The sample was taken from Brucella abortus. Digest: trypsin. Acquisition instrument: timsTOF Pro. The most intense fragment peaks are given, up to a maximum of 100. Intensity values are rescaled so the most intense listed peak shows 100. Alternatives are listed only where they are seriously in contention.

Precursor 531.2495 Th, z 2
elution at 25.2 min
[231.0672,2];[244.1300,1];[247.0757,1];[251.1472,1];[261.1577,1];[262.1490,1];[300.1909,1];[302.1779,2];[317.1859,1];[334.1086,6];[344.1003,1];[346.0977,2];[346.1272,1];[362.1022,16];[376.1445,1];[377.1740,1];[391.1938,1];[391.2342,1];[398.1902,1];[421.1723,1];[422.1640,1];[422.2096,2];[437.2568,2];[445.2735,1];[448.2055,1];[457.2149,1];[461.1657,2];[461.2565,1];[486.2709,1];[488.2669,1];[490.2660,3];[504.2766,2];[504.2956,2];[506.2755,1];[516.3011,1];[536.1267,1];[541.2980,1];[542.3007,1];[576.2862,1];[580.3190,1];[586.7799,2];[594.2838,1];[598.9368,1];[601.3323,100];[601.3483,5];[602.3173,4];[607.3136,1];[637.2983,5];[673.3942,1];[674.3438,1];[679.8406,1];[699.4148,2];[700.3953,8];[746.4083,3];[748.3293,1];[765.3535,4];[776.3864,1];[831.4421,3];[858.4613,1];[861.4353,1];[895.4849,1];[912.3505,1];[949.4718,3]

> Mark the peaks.
y3 391.1938, y4 504.2766, y5 601.3323, y6 700.3953, y7 831.4421, b3 362.1022, b4 461.1657, y4-H2O 486.2709, y4-NH3 2+ 244.1300, a3 334.1086, int. DM 247.0757

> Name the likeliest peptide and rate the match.
DDMVPLSER - near certain, 99%

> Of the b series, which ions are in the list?
b3 and b4.

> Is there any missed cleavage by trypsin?
Zero missed sites.

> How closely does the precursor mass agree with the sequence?
Calc. m/z 531.2502, error -1.4 ppm.